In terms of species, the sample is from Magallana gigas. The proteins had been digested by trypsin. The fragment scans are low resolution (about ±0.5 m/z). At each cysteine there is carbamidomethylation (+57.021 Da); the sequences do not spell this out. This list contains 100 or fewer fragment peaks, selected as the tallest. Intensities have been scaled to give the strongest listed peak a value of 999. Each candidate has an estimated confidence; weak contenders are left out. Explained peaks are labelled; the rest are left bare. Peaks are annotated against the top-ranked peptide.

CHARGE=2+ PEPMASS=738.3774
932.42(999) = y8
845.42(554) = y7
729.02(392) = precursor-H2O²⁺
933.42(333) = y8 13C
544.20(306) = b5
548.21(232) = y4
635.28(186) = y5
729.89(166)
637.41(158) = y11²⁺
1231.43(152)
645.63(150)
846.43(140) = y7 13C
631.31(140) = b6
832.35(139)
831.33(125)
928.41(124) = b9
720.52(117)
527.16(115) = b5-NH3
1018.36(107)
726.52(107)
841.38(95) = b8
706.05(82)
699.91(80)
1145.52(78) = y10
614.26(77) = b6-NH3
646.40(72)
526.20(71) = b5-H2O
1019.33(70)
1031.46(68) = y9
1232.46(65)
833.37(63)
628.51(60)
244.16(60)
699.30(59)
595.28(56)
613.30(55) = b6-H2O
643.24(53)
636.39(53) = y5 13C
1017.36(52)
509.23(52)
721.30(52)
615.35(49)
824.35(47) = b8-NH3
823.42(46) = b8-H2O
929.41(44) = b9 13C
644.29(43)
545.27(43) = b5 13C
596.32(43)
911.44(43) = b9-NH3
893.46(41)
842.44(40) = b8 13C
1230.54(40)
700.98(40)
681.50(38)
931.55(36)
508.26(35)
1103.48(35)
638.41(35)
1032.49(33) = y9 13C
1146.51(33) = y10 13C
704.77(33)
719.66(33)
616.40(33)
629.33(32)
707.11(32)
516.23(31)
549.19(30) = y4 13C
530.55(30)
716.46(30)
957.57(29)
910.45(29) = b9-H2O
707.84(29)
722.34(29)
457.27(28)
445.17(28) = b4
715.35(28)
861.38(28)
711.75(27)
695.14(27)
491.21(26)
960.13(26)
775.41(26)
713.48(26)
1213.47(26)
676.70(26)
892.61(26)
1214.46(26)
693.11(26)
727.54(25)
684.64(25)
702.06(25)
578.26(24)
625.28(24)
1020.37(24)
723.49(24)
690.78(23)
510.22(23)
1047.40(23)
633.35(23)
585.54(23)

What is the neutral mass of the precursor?
1474.740 Da = 2 × (m/z − 1.00728).

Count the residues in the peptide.
13 residues.

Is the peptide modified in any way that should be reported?
No modifications to list.

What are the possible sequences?
TTQNVSPISPEFR
Probability: 99%